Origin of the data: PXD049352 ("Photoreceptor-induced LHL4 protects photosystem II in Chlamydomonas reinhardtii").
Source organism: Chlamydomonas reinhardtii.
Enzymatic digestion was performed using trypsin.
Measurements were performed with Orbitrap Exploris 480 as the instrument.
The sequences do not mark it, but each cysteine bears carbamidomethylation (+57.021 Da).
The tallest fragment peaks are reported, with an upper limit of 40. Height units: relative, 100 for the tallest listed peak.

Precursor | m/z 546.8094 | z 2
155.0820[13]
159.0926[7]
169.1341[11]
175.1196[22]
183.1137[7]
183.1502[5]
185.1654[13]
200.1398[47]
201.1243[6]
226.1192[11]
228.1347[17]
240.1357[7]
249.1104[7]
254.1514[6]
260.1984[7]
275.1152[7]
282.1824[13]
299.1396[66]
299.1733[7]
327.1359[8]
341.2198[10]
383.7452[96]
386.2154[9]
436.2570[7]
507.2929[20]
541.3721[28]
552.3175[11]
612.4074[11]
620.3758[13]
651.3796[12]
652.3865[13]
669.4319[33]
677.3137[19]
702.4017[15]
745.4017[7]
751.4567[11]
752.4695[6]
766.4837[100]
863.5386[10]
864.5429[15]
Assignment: YYPGAPLALK (98%)
Modified residues: none | Elemental formula: C54H81N11O13 | Theoretical neutral mass: 1091.6015 Da | Cleavages seen: 5 of 9 | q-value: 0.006 | Species: Chlamydomonas reinhardtii | Neutral mass: 1091.604 Da | Order not fixed by the main ion series: P6-A8, L9-K10
Fragment ions: int(PG) = 155.0820, int(PGA) = 226.1192, y2+ = 260.1984, int(APL) = 282.1824, a2+ = 299.1396, b2+ = 327.1359, y8++ = 383.7452, int(PGAPL) = 436.2570, int(PGAPLA) = 507.2929, y5+ = 541.3721, y6+ = 612.4074, y7+ = 669.4319, y8+ = 766.4837